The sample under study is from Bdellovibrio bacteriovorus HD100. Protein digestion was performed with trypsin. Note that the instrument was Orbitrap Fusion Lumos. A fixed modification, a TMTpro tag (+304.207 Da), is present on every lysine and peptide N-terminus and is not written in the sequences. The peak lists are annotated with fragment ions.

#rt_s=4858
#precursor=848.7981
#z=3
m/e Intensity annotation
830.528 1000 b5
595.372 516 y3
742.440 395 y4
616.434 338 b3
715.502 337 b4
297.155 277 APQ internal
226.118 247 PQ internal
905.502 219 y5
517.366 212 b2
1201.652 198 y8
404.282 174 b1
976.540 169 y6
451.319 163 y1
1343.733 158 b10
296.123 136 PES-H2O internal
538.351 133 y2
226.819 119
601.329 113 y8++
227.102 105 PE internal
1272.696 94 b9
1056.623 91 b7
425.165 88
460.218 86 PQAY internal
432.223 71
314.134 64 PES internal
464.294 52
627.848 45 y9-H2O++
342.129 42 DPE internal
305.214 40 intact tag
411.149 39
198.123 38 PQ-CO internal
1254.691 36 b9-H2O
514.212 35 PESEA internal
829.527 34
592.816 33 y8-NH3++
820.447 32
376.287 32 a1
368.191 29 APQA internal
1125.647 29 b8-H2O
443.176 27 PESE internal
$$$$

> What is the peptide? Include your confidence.
  VIVVDPESEAPQAYFGSK: 99%

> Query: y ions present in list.
y1, y2, y3, y4, y5, y6 and y8.